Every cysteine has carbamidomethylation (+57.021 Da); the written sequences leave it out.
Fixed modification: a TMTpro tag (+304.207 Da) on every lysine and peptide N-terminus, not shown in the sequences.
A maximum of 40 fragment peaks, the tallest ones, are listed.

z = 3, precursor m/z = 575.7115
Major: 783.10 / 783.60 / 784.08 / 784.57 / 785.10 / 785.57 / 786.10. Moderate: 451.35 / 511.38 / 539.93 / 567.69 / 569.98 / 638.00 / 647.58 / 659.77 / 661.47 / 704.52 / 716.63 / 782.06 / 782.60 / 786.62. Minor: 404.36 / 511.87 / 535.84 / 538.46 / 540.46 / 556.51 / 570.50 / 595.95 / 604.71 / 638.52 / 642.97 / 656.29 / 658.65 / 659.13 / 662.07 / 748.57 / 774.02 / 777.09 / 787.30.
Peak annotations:
mz,ion
451.35,y_1
647.58,y_3
704.52,y_4
661.47,y_7++
404.36,b_1
511.38,b_4++
539.93,b_5++
638.00,b_7++
569.98,parent-H2O+++
Top hit: VKGQGPVK (prob. 95%)
PTMs: only the fixed ones | Elemental formula: C60[13C]21H140N14[15N]6O19 | Error: -0.2 ppm | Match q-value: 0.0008 | Measured neutral mass: 1724.113 Da

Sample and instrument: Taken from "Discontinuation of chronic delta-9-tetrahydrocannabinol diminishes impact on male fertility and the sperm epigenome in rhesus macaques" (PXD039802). Biological source: Macaca mulatta. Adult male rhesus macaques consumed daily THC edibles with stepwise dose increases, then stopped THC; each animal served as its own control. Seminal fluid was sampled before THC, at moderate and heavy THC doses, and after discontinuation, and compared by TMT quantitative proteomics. Seminal fluid proteins digested on S-Trap micro with trypsin, labelled with TMTpro 18-plex in two plexes with pooled references; 2D reversed-phase fractionation (20 fractions), 140-min LC, Orbitrap Fusion SPS-MS3. Recorded for this sample: run type: fraction series; material: seminal fluid; mixed conditions: pre-THC, moderate THC, heavy THC and post-discontinuation samples plus pooled reference. Protein digestion was performed with trypsin. Spectra were acquired on Orbitrap Fusion. The fragment scans are low resolution (about ±0.5 m/z).